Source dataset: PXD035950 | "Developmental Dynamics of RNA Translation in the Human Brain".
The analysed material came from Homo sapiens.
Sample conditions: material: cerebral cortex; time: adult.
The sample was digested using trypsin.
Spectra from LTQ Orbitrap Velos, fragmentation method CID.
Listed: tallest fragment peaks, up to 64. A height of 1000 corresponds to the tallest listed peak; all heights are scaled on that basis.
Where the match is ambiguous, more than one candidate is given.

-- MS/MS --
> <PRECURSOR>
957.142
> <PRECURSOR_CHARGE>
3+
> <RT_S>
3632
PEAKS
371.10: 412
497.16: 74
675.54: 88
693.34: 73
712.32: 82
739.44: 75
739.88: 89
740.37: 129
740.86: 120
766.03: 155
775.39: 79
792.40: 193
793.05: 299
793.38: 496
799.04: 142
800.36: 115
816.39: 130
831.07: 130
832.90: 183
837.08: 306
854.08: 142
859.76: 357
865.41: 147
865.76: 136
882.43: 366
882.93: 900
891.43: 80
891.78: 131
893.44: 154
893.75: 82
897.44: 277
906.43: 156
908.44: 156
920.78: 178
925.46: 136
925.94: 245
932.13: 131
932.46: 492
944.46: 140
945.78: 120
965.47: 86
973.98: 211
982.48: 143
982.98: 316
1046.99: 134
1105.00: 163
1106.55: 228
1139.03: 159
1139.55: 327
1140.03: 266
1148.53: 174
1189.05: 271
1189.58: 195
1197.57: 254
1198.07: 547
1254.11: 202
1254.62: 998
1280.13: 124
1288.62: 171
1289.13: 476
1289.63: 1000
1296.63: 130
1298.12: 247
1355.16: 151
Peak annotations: 693.34 [b7], 739.88 [b15^2+], 775.39 [b16^2+], 792.40 [b8], 832.90 [b17^2+], 882.43 [b18^2+], 893.44 [b9], 906.43 [y9], 925.94 [b19^2+], 944.46 [y19-H2O^2+], 973.98 [b20-NH3^2+], 982.48 [b20^2+], 982.98 [b20^2+ M+1], 1046.99 [b21^2+], 1106.55 [y11], 1139.03 [b23-H2O^2+], 1189.05 [b24-NH3^2+], 1189.58 [b12-H2O], 1197.57 [b24^2+], 1198.07 [b24^2+ M+1], 1254.11 [b25^2+], 1280.13 [y26-NH3^2+], 1288.62 [y26^2+], 1289.13 [b26-NH3^2+], 1289.63 [b26-NH3^2+ M+1]
Hits:
1. HVGDLGNVTADKDGVADVSIEDSVISLSG (prob. 90%)
Mods: none
Chemical formula: C120H197N33O48
Cleavages seen: 13 of 28
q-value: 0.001
Protein match: Superoxide dismutase [Cu-Zn] (SOD1, P00441)
Species: Homo sapiens
Measured neutral mass: 2868.404 Da
Termini: one end was not made by the enzyme
Order taken from the database: H1-G3, D4-N7, A10-V15, D22-V24, S26-G29